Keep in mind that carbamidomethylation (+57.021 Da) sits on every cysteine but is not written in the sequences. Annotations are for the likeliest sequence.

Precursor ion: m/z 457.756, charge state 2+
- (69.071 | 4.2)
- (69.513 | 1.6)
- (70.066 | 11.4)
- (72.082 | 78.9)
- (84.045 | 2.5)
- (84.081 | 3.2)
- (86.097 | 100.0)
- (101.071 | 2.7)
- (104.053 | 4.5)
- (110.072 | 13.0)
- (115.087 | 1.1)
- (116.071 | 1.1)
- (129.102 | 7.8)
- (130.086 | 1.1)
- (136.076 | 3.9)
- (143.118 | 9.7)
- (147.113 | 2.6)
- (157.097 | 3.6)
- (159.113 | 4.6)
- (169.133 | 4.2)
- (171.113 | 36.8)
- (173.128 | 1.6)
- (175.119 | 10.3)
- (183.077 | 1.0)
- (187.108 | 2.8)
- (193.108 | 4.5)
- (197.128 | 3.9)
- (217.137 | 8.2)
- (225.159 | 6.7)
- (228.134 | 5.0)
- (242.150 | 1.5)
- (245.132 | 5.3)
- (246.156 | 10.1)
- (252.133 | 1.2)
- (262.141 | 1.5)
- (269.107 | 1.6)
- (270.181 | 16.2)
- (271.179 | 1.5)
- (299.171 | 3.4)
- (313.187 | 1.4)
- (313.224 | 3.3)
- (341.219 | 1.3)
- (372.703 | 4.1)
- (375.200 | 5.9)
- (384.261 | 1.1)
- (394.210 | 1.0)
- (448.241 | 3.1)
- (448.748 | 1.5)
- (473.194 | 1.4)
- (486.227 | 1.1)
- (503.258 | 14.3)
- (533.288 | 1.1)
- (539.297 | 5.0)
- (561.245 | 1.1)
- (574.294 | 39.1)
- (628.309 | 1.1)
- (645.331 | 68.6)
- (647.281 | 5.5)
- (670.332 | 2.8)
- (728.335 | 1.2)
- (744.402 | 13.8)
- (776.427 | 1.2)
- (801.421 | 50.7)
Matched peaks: [(86.097, "imm L/I"), (72.082, "imm V"), (645.331, "y6"), (801.421, "y8"), (574.294, "y5"), (171.113, "b2"), (270.181, "b3"), (503.258, "y4"), (744.402, "y7"), (175.119, "y1"), (246.156, "y2"), (143.118, "a2"), (129.102, "internal-GV-28"), (375.200, "y3"), (228.134, "internal-GVA"), (372.703, "y7^2+"), (157.097, "internal-GV"), (299.171, "internal-GVAA"), (313.224, "a4"), (101.071, "imm Q"), (84.045, "imm E-18"), (242.150, "internal-VAA"), (448.748, "p-18^2+"), (341.219, "b4"), (252.133, "y4^2+"), (628.309, "y6-17"), (486.227, "y4-17")]
Possible sequences:
1) IGVAAQEAR | firm
Modified residues: none | Formula: C38H67N13O13 | Monoisotopic mass: 913.4981 Da | Intensity explained: 80% | Bonds covered: 8 of 8 | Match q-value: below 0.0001 | Neutral mass: 913.497 Da

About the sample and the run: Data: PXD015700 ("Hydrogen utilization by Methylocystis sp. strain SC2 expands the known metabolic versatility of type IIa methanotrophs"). The sample was obtained from Methylocystis hydrogenophila. Conditions of this sample: strain: SC2; material: cells. The proteins underwent trypsin digestion. The instrument was Q Exactive.